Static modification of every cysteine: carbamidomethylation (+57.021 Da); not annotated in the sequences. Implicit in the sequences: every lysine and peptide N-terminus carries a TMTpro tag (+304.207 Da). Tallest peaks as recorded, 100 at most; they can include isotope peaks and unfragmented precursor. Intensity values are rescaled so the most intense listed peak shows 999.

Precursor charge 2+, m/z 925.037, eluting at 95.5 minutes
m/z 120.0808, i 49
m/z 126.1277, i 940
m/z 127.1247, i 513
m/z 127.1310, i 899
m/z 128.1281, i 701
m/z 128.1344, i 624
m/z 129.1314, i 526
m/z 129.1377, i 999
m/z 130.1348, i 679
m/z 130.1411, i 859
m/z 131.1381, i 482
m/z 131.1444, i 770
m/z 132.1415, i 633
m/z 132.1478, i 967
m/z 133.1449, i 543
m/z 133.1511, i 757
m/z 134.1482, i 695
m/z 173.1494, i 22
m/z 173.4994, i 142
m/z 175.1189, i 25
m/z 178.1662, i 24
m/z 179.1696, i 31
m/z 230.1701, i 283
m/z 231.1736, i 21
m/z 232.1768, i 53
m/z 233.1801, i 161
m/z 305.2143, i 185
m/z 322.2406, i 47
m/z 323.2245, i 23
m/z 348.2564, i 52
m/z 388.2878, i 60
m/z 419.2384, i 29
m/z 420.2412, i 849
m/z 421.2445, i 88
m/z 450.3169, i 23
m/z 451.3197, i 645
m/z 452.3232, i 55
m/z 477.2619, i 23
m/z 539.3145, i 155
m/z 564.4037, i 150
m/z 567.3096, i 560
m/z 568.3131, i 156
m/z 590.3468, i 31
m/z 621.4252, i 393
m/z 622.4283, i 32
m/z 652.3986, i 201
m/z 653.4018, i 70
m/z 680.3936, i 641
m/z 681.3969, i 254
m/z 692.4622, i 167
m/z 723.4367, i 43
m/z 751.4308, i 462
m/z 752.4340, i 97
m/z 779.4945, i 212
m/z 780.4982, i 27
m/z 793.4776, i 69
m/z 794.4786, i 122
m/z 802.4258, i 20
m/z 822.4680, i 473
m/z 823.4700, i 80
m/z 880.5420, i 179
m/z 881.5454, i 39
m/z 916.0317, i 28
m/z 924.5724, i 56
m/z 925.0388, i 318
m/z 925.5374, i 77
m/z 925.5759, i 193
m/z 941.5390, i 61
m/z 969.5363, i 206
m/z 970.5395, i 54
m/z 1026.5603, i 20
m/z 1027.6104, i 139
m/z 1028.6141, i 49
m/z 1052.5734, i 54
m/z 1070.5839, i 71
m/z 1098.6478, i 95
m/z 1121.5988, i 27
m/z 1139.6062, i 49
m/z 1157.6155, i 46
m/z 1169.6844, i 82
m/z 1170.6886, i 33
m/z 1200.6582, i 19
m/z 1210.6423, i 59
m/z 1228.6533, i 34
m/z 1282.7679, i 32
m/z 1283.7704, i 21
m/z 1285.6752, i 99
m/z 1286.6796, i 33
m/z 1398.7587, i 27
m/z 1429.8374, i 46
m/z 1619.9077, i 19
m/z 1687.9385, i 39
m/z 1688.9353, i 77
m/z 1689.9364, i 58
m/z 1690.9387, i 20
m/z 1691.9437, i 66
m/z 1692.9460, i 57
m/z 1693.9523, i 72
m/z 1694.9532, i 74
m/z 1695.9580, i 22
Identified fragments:
451.3197 → y1+
564.4037 → y2+
621.4252 → y3+
692.4622 → y4+
779.4945 → y5+
880.5420 → y6+
1027.6104 → y7+
1098.6478 → y8+
1169.6844 → y9+
1282.7679 → y10+
1429.8374 → y11+
420.2412 → b1+
567.3096 → b2+
680.3936 → b3+
751.4308 → b4+
822.4680 → b5+
969.5363 → b6+
1070.5839 → b7+
1157.6155 → b8+
1228.6533 → b9+
1285.6752 → b10+
1398.7587 → b11+
1052.5734 → b7-H2O+
1139.6062 → b8-H2O+
1210.6423 → b9-H2O+
539.3145 → a2+
652.3986 → a3+
723.4367 → a4+
794.4786 → a5+
941.5390 → a6+
1200.6582 → a9+
916.0317 → precursor-H2O++
925.0388 → precursor++
120.0808 → imm. F
305.2143 → cleaved tag
126.1277 → reporter ion
127.1247 → reporter ion
127.1310 → reporter ion
128.1281 → reporter ion
128.1344 → reporter ion
129.1314 → reporter ion
129.1377 → reporter ion
130.1348 → reporter ion
130.1411 → reporter ion
131.1381 → reporter ion
131.1444 → reporter ion
132.1415 → reporter ion
132.1478 → reporter ion
133.1449 → reporter ion
133.1511 → reporter ion
134.1482 → reporter ion
421.2445 → b1+ 13C
452.3232 → y1+ 13C
568.3131 → b2+ 13C
622.4283 → y3+ 13C
653.4018 → a3+ 13C
681.3969 → b3+ 13C
752.4340 → b4+ 13C
780.4982 → y5+ 13C
823.4700 → b5+ 13C
881.5454 → y6+ 13C
925.5374 → precursor++ 13C
970.5395 → b6+ 13C
1028.6141 → y7+ 13C
1170.6886 → y9+ 13C
1283.7704 → y10+ 13C
1286.6796 → b10+ 13C
Proposed sequence: DFLAAFTSAGIK
Posterior probability: 99%
Modified residues: only the fixed ones | Formula: C74[13C]14H139N15[15N]4O23 | Theoretical neutral mass: 1848.0642 Da | Explained intensity: 91% | Backbone bonds with an ion: 11 of 11 | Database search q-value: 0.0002

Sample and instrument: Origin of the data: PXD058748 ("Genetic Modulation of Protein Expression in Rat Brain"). Species: Rattus norvegicus. Digestion enzyme: trypsin. MS2 spectra: HCD, acquired on Orbitrap Fusion.